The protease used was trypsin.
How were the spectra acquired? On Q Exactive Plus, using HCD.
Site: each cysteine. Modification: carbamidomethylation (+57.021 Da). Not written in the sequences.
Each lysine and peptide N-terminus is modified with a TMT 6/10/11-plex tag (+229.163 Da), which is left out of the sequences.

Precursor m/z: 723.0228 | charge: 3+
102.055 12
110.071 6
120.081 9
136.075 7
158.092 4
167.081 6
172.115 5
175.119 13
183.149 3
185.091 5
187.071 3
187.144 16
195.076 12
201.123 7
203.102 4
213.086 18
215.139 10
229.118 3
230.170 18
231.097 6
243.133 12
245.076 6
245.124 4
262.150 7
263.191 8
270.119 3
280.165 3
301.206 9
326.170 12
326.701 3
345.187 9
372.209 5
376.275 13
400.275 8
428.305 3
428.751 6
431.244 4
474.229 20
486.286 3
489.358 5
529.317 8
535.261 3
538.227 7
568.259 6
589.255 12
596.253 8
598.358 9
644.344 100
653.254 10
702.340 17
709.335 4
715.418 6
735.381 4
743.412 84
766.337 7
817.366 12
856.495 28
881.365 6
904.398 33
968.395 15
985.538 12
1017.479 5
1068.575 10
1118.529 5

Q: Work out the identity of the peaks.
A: y1 = 175.119, y2 = 262.150, y4 = 538.227, y5 = 653.254, y6 = 766.337, y7 = 881.365, y8 = 968.395, b1 = 301.206, b2 = 400.275, b3 = 529.317, b4 = 644.344, b5 = 743.412, b6 = 856.495, b7 = 985.538, y1-NH3 = 158.092, y2-NH3 = 245.124, y3-CH4SO = 345.187, y4-CH4SO = 474.229, y5-CH4SO = 589.255, y6-CH4SO = 702.340, y7-CH4SO = 817.366, y8-CH4SO = 904.398, y9-CH4SO = 1017.479, y10-CH4SO = 1118.529, b8-H2O = 1068.575, a5 = 715.418, int. TL-CO = 187.144, int. LS = 201.123, int. ET-CO = 203.102, int. ET-H2O = 213.086, int. TL = 215.139, int. VE = 229.118, int. ET = 231.097, int. LE = 243.133, int. ED = 245.076, immonium E = 102.055, whole tag = 230.170

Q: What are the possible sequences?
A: AVEDVLETLSDIDEM[+15.9949]SR
Assignment confidence: secure, 99%
Other possibilities: none in contention

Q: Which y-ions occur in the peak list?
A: y1, y2, y4, y5, y6, y7 and y8.